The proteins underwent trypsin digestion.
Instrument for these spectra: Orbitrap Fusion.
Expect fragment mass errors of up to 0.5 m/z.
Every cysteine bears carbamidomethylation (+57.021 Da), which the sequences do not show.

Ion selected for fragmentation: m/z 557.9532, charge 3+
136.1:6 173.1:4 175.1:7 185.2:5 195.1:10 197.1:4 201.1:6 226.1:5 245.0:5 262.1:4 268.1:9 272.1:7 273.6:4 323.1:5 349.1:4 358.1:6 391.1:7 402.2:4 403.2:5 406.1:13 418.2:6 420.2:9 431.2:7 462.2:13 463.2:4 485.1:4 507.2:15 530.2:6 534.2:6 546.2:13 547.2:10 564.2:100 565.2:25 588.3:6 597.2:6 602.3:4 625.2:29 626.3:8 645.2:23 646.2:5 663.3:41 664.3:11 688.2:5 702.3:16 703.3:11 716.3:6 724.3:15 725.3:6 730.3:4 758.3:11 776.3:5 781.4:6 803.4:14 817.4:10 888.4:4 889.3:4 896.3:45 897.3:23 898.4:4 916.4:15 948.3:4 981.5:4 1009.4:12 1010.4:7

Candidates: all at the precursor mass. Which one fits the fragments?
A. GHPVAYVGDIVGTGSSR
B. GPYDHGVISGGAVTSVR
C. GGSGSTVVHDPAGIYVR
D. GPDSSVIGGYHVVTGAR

Candidate A. b and y ions matched to peaks: 17 for A, 3 for B, 6 for C and 4 for D.

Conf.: very strong, 99%
Marked peaks: {"564.2": "y6", "896.3": "b9", "663.3": "y7", "625.2": "b6", "565.2": "y6 13C", "645.2": "y7-H2O", "897.3": "b9 13C", "724.3": "b7", "507.2": "y5", "406.1": "y4", "462.2": "b5", "1009.4": "b10", "664.3": "y7 13C", "758.3": "y8-H2O", "195.1": "b2", "626.3": "b6 13C", "175.1": "y1", "1010.4": "b10 13C", "136.1": "imm Y", "781.4": "b8", "725.3": "b7 13C", "776.3": "y8", "463.2": "b5 13C", "948.3": "y10", "349.1": "y3", "262.1": "y2"}